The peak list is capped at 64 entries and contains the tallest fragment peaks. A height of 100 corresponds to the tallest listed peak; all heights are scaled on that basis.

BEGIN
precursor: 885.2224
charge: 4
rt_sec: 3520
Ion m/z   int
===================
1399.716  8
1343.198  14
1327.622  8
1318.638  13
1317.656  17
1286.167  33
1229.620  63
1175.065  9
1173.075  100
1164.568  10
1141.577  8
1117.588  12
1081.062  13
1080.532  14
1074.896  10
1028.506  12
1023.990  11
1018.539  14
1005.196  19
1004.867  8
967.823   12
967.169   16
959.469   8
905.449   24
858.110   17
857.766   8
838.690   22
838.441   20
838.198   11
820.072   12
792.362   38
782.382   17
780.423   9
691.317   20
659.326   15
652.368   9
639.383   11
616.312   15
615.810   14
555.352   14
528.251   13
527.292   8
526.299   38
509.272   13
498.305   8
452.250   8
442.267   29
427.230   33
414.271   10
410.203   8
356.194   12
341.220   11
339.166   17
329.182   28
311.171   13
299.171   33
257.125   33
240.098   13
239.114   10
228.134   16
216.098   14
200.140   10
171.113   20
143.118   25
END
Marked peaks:
* 528.251 = y4+
* 691.317 = y5+
* 792.362 = y6+
* 905.449 = y7+
* 1018.539 = y8+
* 615.810 = y10++
* 1317.656 = y11+
* 659.326 = y11++
* 959.469 = y16++
* 1023.990 = y17++
* 1080.532 = y18++
* 1173.075 = y20++
* 782.382 = y20+++
* 1229.620 = y21++
* 820.072 = y21+++
* 1286.167 = y22++
* 857.766 = y22+++
* 1399.716 = y24++
* 967.169 = y25+++
* 1004.867 = y26+++
* 171.113 = b2+
* 299.171 = b3+
* 427.230 = b4+
* 526.299 = b5+
* 639.383 = b6+
* 1164.568 = y20-NH3++
* 410.203 = b4-NH3+
* 509.272 = b5-NH3+
* 143.118 = a2+
* 498.305 = a5+
* 200.140 = int VQ-CO
* 216.098 = int TN
* 228.134 = int VQ
* 257.125 = int QQ
* 311.171 = int ITN-H2O
* 329.182 = int ITN
* 341.220 = int QVI
* 356.194 = int VQQ
* 442.267 = int QVIT
* 616.312 = y10++ isotope
* 1005.196 = y26+++ isotope
Hits:
- AVQQVITNLLIGQIELRSEDSPDILTYSHER	0.99
PTMs: none
Share of listed intensity explained: 75%
Source protein: Fanconi anemia group M protein (FANCM, Q8IYD8)
Residues: 254-284
Organism: Homo sapiens
Measured neutral mass: 3536.860 Da
Order not fixed by the main ion series: A1-V2, N8-L9, G12-Q13, L16-D20, P22-D23, S28-R31

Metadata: The sample was taken from Homo sapiens. Peptides were generated by digestion with trypsin. The method of fragmentation was HCD.